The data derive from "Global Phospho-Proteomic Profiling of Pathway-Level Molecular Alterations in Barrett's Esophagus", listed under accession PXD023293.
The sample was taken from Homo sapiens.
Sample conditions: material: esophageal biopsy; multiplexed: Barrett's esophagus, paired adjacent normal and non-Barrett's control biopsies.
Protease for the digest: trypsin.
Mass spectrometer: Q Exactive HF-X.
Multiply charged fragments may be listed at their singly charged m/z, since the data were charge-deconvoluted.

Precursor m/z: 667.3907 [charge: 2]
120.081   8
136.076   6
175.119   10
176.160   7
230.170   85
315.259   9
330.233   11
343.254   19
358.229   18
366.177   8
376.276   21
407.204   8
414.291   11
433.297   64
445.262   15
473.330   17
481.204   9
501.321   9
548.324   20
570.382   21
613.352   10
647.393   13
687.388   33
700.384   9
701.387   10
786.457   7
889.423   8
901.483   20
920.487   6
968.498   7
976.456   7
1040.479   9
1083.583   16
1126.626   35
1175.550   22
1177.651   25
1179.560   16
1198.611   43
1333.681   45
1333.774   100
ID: [TMT6plex]-LASADVN[Deamidated]GK[TMT6plex] (confidence 0.99)
Modified residues: a TMT 6/10/11-plex tag on the N-terminus, deamidation on N7 and a TMT 6/10/11-plex tag on K9 | Calculated mass: 1332.7655 Da | Error: +1.0 ppm | Cleavages seen: 7 of 8 | Protein: WD repeat-containing protein 11 (WDR11, Q9BZH6) | Protein positions: 86-94
Marked peaks: 230.170 is cleaved tag | 315.259 is a1+ | 343.254 is b1+ | 376.276 is y1+ | 414.291 is b2+ | 433.297 is y2+ | 473.330 is a3+ | 501.321 is b3+ | 548.324 is y3+ | 647.393 is y4+ | 687.388 is b5+ | 786.457 is b6+ | 901.483 is b7+ | 920.487 is y7+ | 1333.774 is prec+